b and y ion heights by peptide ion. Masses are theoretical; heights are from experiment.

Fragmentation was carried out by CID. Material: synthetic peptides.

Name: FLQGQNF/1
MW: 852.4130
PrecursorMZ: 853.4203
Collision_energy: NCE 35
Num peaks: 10
261.160 40 b2
280.129 70 y2
389.218 250 b3
408.188 110 y3
446.240 170 b4
465.209 160 y4
574.298 779 b5
593.268 809 y5
688.341 999 b6
706.352 240 y6

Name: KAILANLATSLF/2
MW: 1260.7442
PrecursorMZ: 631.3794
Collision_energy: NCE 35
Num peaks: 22
279.170 121 y2
313.223 61 b3
366.202 61 y3
398.258 30 b8^2
426.307 121 b4
448.782 30 b9^2
467.250 151 y4
492.298 212 b10^2
497.345 242 b5
538.287 151 y5
548.840 999 b11^2
611.388 91 b6
651.371 61 y6
724.472 182 b7
765.414 151 y7
795.509 242 b8
836.451 91 y8
896.556 333 b9
949.535 91 y9
983.588 545 b10
1096.672 303 b11
1133.656 61 y11

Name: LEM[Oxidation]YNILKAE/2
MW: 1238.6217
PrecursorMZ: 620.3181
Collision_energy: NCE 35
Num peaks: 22
219.098 300 y2
243.134 130 b2
344.205 10 y6^2
347.193 789 y3
390.169 150 b3
425.737 50 y7^2
460.277 519 y4
499.255 230 y8^2
511.273 190 b8^2
546.792 709 b9^2
553.233 130 b4
563.776 470 y9^2
573.361 210 y5
667.276 130 b5
687.404 200 y6
780.360 509 b6
850.467 390 y7
893.444 999 b7
997.502 430 y8
1021.539 599 b8
1092.576 240 b9
1126.545 20 y9

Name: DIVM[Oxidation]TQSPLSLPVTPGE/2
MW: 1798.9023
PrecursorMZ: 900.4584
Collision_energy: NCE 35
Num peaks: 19
302.135 260 y3
403.182 220 y4
475.222 30 b4
576.270 30 b5
599.304 999 y6
704.328 150 b6
712.388 130 y7
791.360 160 b7
799.420 210 y8
1001.497 150 b9
1009.556 250 y10
1088.529 90 b10
1096.589 340 y11
1201.613 729 b11
1224.647 20 y12
1325.695 50 y13
1397.734 270 b13
1472.730 50 y14
1498.782 250 b14

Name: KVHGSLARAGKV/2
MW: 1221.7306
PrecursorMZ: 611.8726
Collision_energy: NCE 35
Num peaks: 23
228.171 10 b2
347.206 60 b7^2
365.230 50 b3
374.240 10 y4
422.251 30 b4
429.761 10 y9^2
489.286 190 b10^2
498.291 999 y10^2
509.283 10 b5
530.341 60 y5
547.825 180 y11^2
553.333 350 b11^2
601.378 50 y6
622.367 20 b6
693.404 20 b7
714.462 30 y7
801.494 90 y8
849.505 20 b8
858.516 330 y9
920.542 10 b9
977.564 30 b10
995.574 110 y10
1094.643 20 y11

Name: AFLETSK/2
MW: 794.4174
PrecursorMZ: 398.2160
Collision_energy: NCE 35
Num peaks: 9
219.113 360 b2
289.163 10 y5^2
332.197 60 b3
335.193 20 y3
362.697 30 y6^2
461.239 20 b4
464.235 130 y4
577.319 999 y5
724.388 30 y6

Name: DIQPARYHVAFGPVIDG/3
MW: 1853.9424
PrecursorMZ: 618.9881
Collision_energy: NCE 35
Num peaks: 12
191.066 40 y2
229.118 40 b2
304.150 30 y3
576.301 30 b10^2
587.798 10 y11^2
649.836 20 b11^2
678.346 40 b12^2
749.894 20 y14^2
776.407 849 b14^2
813.923 50 y15^2
832.949 999 b15^2
890.462 20 b16^2

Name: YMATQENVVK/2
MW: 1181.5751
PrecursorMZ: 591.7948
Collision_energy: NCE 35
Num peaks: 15
246.181 50 y2
295.111 230 b2
345.250 10 y3
366.148 90 b3
444.743 30 y8^2
459.293 60 y4
467.196 40 b4
510.263 30 y9^2
716.394 110 y6
724.297 20 b6
817.441 270 y7
888.479 999 y8
937.408 50 b8
1019.519 50 y9
1036.477 70 b9

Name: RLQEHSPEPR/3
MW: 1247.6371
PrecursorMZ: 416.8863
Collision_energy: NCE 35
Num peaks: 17
175.119 34 y1
249.637 103 y4^2
272.172 999 y2
293.153 103 y5^2
332.680 362 b5^2
376.196 879 b6^2
398.251 34 b3
401.214 34 y3
424.722 17 b7^2
489.244 740 b8^2
490.233 362 y8^2
498.267 568 y4
527.294 121 b4
537.770 17 b9^2
585.299 190 y5
664.353 86 b5
751.385 52 b6

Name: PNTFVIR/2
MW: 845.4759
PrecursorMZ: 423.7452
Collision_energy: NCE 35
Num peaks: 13
175.119 180 y1
212.103 519 b2
267.674 40 y4^2
288.203 200 y2
313.151 240 b3
375.219 20 y6^2
387.271 420 y3
460.219 40 b4
534.340 460 y4
559.287 60 b5
635.388 999 y5
672.372 40 b6
749.430 340 y6

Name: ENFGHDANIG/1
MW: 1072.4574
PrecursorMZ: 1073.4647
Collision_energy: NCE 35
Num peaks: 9
585.242 70 b5
626.289 50 y6
683.311 80 y7
700.269 120 b6
771.306 200 b7
830.379 100 y8
885.349 290 b8
944.422 40 y9
998.433 999 b9